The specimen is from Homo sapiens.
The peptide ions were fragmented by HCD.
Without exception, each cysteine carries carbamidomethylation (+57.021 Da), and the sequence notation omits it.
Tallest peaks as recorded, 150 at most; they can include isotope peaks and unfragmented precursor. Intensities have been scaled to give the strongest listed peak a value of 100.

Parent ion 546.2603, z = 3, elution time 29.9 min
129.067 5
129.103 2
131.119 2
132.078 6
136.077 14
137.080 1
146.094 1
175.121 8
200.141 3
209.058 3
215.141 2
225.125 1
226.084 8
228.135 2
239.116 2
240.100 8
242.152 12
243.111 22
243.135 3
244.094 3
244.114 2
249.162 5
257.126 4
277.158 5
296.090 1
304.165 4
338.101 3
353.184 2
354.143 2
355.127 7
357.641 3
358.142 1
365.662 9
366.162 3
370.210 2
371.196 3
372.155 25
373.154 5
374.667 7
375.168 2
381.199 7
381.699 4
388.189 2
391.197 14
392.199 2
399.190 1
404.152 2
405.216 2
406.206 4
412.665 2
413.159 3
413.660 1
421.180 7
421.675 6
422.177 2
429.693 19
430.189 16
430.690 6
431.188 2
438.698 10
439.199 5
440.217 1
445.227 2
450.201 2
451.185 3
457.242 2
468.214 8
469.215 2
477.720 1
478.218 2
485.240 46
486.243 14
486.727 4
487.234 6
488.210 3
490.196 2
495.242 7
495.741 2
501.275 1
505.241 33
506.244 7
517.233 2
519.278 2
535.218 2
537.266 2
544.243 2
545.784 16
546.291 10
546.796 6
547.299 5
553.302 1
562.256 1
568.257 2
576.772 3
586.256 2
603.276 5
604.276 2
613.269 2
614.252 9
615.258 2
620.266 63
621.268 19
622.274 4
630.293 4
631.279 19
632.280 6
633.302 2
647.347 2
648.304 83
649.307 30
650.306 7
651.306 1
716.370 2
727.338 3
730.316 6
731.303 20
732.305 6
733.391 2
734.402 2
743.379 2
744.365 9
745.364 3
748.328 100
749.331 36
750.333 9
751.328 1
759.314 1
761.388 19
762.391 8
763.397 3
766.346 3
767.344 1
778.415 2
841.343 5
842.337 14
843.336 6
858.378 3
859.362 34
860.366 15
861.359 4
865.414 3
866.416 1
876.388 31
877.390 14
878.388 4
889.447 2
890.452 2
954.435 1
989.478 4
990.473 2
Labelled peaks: y1+ +R 175.121; y2+ +E 304.165; y3+ +S 391.197; y4+ +N 505.241; y5+ +D 620.266; y6+ +Q 748.328; y6++ 374.667; y7+ +Q 876.388; y7++ 438.698; y8+ +I 989.478; y8++ 495.242; y9++ +Y 576.772; b2+ +NQ 243.111; b3+ +E 372.155; b4+ +L 485.240; b5+ +Y 648.304; b6+ +I 761.388; b7+ +Q 889.447; y4-H2O+ 487.234; y4-NH3+ 488.210; y6-H2O+ 730.316; y6-NH3+ 731.303; y6-H2O++ 365.662; y7-H2O+ 858.378; y7-NH3+ 859.362; y7-H2O++ 429.693; y7-NH3++ 430.189; y8-NH3++ 486.727; y9-NH3++ 568.257; b2-NH3+ 226.084; b3-H2O+ 354.143; b3-NH3+ 355.127; b4-NH3+ 468.214; b5-H2O+ 630.293; b5-NH3+ 631.279; b6-H2O+ 743.379; b6-NH3+ 744.365; a4+ 457.242; a6+ 733.391; int. EL-CO 215.141; int. EL-H2O 225.125; int. IQ 242.152; int. EL 243.135; int. QD 244.094; int. LY-CO 249.162; int. QQ 257.126; int. LY 277.158; int. QEL-H2O 353.184; int. IQQ 370.210; int. QEL 371.196; int. YIQ 405.216; imm. Y 136.077; imm. Y iso1 137.080; b2+ iso1 244.114; y6-H2O++ iso1 366.162; b3+ iso1 373.154; y6++ iso1 375.168; y3+ iso1 392.199; y7-NH3++ iso1 430.690; y7-NH3++ iso2 431.188; y7++ iso1 439.199; b4-NH3+ iso1 469.215; b4+ iso1 486.243; y8++ iso1 495.741; y4+ iso1 506.244; y5+ iso1 621.268; y5+ iso2 622.274; b5-NH3+ iso1 632.280; b5+ iso1 649.307; b5+ iso2 650.306; b5+ iso3 651.306; y6-NH3+ iso1 732.305; b6-NH3+ iso1 745.364; y6+ iso1 749.331; y6+ iso2 750.333; b6+ iso1 762.391; b6+ iso2 763.397; y7-NH3+ iso1 860.366; y7+ iso1 877.390; y7+ iso2 878.388; b7+ iso1 890.452; y8+ iso1 990.473
Leading candidate: NQELYIQQDNSER 0.99
Molecular formula: C67H105N21O27
Error: +6.2 ppm
Bonds covered: 11 of 12
From protein: G-patch domain and KOW motifs-containing protein (GPKOW, Q92917)
Location: 319-331
Observed mass: 1635.759 Da
Stretches of unproven order: N1-Q2